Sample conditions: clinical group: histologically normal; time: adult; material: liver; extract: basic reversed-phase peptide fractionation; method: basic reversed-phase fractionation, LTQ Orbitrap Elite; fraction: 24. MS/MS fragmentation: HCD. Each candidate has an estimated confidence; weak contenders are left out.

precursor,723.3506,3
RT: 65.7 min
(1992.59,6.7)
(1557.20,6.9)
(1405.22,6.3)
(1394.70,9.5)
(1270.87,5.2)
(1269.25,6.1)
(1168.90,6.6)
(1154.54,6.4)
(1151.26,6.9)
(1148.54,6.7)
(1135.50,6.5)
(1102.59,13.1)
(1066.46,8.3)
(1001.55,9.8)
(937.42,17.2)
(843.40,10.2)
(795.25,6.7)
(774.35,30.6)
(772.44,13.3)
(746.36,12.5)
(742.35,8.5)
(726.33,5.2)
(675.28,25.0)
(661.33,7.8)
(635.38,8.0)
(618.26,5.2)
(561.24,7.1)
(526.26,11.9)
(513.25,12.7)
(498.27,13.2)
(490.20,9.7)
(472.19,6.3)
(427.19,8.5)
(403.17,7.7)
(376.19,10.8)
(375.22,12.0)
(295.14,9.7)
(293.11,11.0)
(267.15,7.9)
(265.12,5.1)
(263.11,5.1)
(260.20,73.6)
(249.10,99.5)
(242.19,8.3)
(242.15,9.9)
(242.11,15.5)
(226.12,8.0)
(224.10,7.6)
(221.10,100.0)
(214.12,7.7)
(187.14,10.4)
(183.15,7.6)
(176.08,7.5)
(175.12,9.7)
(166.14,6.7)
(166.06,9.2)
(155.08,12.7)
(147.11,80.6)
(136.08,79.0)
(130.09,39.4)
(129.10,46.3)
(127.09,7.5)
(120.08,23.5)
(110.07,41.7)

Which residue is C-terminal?
K = lysine.

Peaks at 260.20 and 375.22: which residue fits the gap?
The difference is 115.02, which corresponds to aspartate (D), residue mass 115.03.

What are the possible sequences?
[-17.0265]-QHPGSAGGVYETTQHFIDIK (99%)

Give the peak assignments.
147.11 [y1 +K]; 260.20 [y2 +I]; 375.22 [y3 +D]; 635.38 [y5 +FI]; 772.44 [y6 +H]; 1001.55 [y8 +TQ]; 1102.59 [y9 +T]; 1394.70 [y11 +YE]; 249.10 [b2 +[-17.0265]-QH]; 403.17 [b4 +PG]; 490.20 [b5 +S]; 561.24 [b6 +A]; 618.26 [b7 +G]; 675.28 [b8 +G]; 774.35 [b9 +V]; 937.42 [b10 +Y]; 1066.46 [b11 +E]; 129.10 [y1-H2O]; 130.09 [y1-NH3]; 242.19 [y2-H2O]; 472.19 [b5-H2O]; 221.10 [a2]; 746.36 [a9]; 127.09 [internal PG-CO]; 155.08 [internal PG]; 214.12 [internal GGV]; 224.10 [internal PGS-H2O]; 242.11 [internal PGS]; 265.12 [internal YE-CO]; 293.11 [internal YE]; 376.19 [internal FID]; 427.19 [internal PGSAGG]; 513.25 [internal HFID]; 110.07 [imm. H]; 120.08 [imm. F]; 136.08 [imm. Y]

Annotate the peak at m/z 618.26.
m/z 618.26 is b7: the first 7 residues (QHPGSAG), charge 1+.

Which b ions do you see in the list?
b2, b4, b5, b6, b7, b8, b9, b10 and b11.